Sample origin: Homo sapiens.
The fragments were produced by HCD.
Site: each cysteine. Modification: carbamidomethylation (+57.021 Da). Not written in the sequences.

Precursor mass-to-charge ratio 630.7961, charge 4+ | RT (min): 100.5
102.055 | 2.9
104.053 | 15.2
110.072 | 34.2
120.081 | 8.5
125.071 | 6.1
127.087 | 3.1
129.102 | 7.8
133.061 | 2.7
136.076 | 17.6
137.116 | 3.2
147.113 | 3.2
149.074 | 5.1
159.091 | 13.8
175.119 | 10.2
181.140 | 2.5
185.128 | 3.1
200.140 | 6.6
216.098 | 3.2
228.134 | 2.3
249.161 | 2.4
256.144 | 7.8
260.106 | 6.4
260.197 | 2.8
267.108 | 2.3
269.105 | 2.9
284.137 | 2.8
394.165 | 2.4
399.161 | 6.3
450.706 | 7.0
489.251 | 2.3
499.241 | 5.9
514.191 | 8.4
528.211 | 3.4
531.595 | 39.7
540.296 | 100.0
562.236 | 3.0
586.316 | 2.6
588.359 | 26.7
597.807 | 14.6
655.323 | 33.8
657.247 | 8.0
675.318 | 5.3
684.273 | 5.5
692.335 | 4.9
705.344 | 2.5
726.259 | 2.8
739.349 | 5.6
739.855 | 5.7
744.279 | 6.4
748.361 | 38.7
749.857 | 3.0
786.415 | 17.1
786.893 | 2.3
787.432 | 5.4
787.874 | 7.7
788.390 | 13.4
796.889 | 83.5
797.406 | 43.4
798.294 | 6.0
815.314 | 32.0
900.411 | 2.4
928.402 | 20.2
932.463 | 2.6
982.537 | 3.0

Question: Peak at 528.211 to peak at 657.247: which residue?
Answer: The step is 129.036; glutamate (E) has residue mass 129.043 and matches it.

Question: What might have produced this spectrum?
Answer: MQMHESALPWDDHRPQVTWR
Confidence: 0.99
Runners-up: none close

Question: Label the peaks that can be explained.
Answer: 102.055 Imm-E, 104.053 Imm-M, 110.072 Imm-H, 159.091 Imm-W, 175.119 y1, 185.128 int(AL), 200.140 int(QV-28), 228.134 int(QV), 256.144 int(PW-28), 260.106 b2, 267.108 int(HE), 269.105 int(MH), 284.137 int(PW), 399.161 b7-18^2, 499.241 y11^3, 514.191 int(PWDD), 528.211 b4, 531.595 y12^3, 540.296 y8^2, 597.807 y9^2, 655.323 y10^2, 657.247 b5, 726.259 b6-18, 739.349 y11-18^2, 739.855 y11-17^2, 744.279 b6, 748.361 y11^2, 786.415 y6, 787.874 y12-18^2, 796.889 y12^2, 798.294 b7-17, 815.314 b7, 928.402 b8, 932.463 y15^2

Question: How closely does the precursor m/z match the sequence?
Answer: The theoretical value, m/z 630.7969, yields a relative error of -1.3 ppm.

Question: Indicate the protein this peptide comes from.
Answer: Elongator complex protein 1 (ELP1, O95163), residues 182 to 201.